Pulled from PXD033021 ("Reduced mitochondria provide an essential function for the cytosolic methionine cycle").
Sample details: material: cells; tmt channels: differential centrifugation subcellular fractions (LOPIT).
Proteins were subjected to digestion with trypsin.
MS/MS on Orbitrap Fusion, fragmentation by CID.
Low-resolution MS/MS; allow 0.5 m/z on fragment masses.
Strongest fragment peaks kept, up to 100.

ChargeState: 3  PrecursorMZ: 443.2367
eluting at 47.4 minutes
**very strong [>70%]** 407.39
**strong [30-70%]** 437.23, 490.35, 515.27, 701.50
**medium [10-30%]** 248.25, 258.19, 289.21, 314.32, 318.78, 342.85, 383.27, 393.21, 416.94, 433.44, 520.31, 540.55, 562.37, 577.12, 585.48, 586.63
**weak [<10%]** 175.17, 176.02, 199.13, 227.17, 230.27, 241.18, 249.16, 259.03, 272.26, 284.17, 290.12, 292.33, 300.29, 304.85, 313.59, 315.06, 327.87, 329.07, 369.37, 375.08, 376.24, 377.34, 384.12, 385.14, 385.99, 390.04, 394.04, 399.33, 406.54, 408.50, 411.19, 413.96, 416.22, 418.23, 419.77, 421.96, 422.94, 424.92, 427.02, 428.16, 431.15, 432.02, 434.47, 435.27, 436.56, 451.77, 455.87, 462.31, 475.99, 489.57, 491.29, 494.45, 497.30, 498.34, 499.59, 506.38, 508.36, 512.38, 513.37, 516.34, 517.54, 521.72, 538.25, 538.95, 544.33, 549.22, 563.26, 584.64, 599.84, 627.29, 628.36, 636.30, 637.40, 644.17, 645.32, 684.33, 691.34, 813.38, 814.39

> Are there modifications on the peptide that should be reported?
Yes - a TMT 6/10/11-plex tag on the N-terminus.

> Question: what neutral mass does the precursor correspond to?
Take the m/z, subtract 1.00728, multiply what remains by 3, and you get 1326.688 Da.

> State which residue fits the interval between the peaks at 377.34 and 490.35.
A residue mass of 113.08, that of leucine or isoleucine (L/I), matches the observed gap of 113.01.

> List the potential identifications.
[TMT6plex]-FIHGEPENR
Confidence: 0.99

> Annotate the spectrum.
b5++: 407.39
y4+: 515.27
parent-H2O+++: 437.23
b2+: 490.35
y6+: 701.50
b3++ or y5-NH3++: 314.32
b4++: 342.85
b7++: 520.31
y2+: 289.21
y4++: 258.19
y4+ 13C: 516.34
b5+: 813.38
y1+: 175.17
b2+ 13C: 491.29
b1+: 377.34
y3+: 418.23
b5+ 13C: 814.39

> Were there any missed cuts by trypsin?
Missed cleavages: none.

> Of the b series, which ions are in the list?
b1, b2, b4, b5 and b7.

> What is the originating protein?
Thioredoxin domain-containing protein (PAPYR_6745, A0ABQ8UJ37), residues 107 to 115.